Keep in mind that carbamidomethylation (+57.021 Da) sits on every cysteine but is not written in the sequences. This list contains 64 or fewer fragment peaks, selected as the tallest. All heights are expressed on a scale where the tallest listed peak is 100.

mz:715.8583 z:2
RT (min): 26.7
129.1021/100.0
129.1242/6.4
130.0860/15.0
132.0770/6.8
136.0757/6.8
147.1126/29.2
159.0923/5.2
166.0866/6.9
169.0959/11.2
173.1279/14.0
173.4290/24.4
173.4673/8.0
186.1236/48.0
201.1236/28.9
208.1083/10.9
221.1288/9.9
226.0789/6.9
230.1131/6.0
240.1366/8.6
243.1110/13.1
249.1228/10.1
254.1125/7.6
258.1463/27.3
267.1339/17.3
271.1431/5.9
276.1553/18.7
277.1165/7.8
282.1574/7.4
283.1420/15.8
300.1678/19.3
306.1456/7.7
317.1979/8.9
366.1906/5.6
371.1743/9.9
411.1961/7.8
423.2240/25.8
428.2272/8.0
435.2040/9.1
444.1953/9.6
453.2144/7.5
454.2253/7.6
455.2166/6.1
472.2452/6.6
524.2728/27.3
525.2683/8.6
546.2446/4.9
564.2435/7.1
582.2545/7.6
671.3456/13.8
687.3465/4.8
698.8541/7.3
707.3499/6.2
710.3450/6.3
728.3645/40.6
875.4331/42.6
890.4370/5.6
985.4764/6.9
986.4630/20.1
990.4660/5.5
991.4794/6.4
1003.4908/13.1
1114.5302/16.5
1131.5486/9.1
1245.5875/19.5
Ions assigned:
129.1021 → y1-H2O
186.1236 → b2
875.4331 → y7
728.3645 → y6
147.1126 → y1
258.1463 → y2-H2O
524.2728 → y4
423.2240 → y3
986.4630 → y8-NH3
1245.5875 → y10
300.1678 → b3
276.1553 → y2
1114.5302 → y9-NH3
283.1420 → b3-NH3
130.0860 → y1-NH3
671.3456 → y5
243.1110 → internal NQ
1003.4908 → y8
169.0959 → b2-NH3
249.1228 → internal FT
221.1288 → internal FT-CO
1131.5486 → y9
428.2272 → b4
411.1961 → b4-NH3
277.1165 → internal FE
306.1456 → internal GFT
454.2253 → b8^2
453.2144 → internal FGFT
282.1574 → b3-H2O
985.4764 → y8-H2O
710.3450 → y6-H2O
707.3499 → prec-NH3^2
687.3465 → y11^2
Proposed sequence: GKNQQFGFTFEK
Match probability: 0.99
Other candidates: none close
Mods: none; Error: +2.1 ppm; Matched intensity: 69%; From protein: Outer membrane protein, OMP85 family (HMPREF0397_1768, D5REY3); Location: 389-400; Protein's organism: Fusobacterium nucleatum

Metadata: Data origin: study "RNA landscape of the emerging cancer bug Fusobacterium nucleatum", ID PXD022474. Sample organism: Fusobacterium nucleatum subsp. nucleatum ATCC 23726. The study maps the RNA landscape of Fusobacterium nucleatum and tests the regulatory sRNA FoxI by proteomics. Total protein or outer membrane fractions were analysed from bacteria carrying an empty vector, a FoxI overexpression plasmid, or a plasmid expressing the mutant FoxI-3C, with a gel region of interest analysed. The digest was prepared with trypsin. Recorded with HCD fragmentation (instrument: Orbitrap Fusion).